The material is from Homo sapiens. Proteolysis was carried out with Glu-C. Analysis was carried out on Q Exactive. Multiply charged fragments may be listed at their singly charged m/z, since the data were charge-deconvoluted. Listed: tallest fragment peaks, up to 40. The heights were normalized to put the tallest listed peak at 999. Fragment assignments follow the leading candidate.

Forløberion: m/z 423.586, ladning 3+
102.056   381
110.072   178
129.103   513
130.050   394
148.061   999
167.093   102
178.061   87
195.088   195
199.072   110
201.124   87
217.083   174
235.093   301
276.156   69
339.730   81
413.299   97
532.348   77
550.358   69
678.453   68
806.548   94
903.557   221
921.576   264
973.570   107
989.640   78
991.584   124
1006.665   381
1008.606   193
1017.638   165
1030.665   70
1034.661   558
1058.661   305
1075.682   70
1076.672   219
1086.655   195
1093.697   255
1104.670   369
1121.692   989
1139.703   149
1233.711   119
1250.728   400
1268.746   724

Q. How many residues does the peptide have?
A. 10 residues in total.

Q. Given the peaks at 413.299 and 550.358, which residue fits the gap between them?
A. The gap amounts to 137.059; the matching residue is histidine (H) at residue mass 137.059.

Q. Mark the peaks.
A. {"imm(E)": 102.056, "imm(H)": 110.072, "y1-H2O": 130.050, "y1": 148.061, "IS internal": 201.124, "y2-H2O": 217.083, "y2": 235.093, "b5++": 339.730, "b3": 413.299, "b4-H2O": 532.348, "b4": 550.358, "b5": 678.453, "b6": 806.548, "b7-H2O": 903.557, "b7": 921.576, "a8": 1006.665, "b8-NH3": 1017.638, "b8": 1034.661, "a9": 1093.697, "b9-NH3": 1104.670, "b9": 1121.692, "p": 1268.746}

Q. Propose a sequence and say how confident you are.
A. KRKHKKDISE, 99%